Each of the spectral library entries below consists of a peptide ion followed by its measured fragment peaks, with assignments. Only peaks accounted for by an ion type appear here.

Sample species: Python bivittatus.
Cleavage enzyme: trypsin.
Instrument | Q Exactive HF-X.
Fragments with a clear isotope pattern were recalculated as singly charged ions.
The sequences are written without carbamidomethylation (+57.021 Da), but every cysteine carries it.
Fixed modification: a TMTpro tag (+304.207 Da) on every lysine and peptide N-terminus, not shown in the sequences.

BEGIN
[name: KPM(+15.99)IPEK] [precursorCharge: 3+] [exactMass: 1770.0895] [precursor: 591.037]
# m/z,Abund,ion
305.21,32,intact tag
339.21,5,y_3++
451.32,33,y_1
580.36,9,y_2
677.42,100,y_3
709.52,25,a_1
737.52,64,b_1
917.61,18,b_3-CH4SO
970.59,42,y_6-CH4SO
981.60,21,b_3
1030.69,26,b_4-CH4SO
1034.59,22,y_6
1066.70,11,a_4
1094.69,11,b_4
END
Assignment confidence: 98%

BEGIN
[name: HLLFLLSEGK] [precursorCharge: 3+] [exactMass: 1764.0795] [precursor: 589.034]
# m/z,Abund,ion
110.07,5,imm. H
120.08,21,imm. F
173.13,1,internal LS-CO
189.09,3,internal SE-CO
199.18,2,internal LL-CO
201.12,2,internal LS
217.08,3,internal SE
221.64,7,b_1++
226.16,1,y_1++
227.18,2,internal LL
233.16,6,internal LF-CO
254.67,1,y_2++
261.16,5,internal LF
305.21,5,intact tag
374.24,1,internal LLF
414.28,4,a_1
442.27,39,b_1
451.32,8,y_1
508.34,36,y_2
527.36,8,a_2
555.36,45,b_2
619.37,5,y_3-H2O
637.38,14,y_3
640.45,21,a_3
668.44,100,b_3
706.41,3,y_4-H2O
724.42,38,y_4
787.51,26,a_4
815.51,74,b_4
819.49,1,y_5-H2O
837.50,12,y_5
928.59,13,b_5
950.58,2,y_6
END
Assignment confidence: 99%

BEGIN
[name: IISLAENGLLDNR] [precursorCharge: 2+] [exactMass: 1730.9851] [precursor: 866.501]
# m/z,Abund,ion
158.09,4,y_1-NH3
175.12,21,y_1
272.14,14,y_2-NH3
289.16,100,y_2
305.21,27,intact tag
390.30,23,a_1
404.19,4,y_3
418.30,56,b_1
531.38,22,b_2
618.42,13,b_3
687.38,6,y_6
713.49,5,b_4-H2O
731.50,12,b_4
801.42,17,y_7
802.54,5,b_5
931.57,4,b_6
932.58,5,b_6 isotope
1001.50,13,y_9
1045.62,5,b_7
1102.64,16,b_8
1215.73,5,b_9
1297.69,4,y_12-NH3
END
Assignment confidence: 99%

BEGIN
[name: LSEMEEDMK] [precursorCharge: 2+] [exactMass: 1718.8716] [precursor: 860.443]
# m/z,Abund,ion
305.21,20,intact tag
390.30,10,a_1
418.30,26,b_1
451.32,30,y_1
505.33,8,b_2
582.36,32,y_2
606.38,3,a_3
634.37,14,b_3
697.39,10,y_3
737.42,2,a_4
765.41,8,b_4
826.43,10,y_4
894.46,13,b_5
955.47,7,y_5
1023.50,10,b_6
1086.51,8,y_6
1138.53,29,b_7
1215.55,3,y_7
1269.56,7,b_8
1302.59,14,y_8
1719.87,100,precursor
END
Assignment confidence: 99%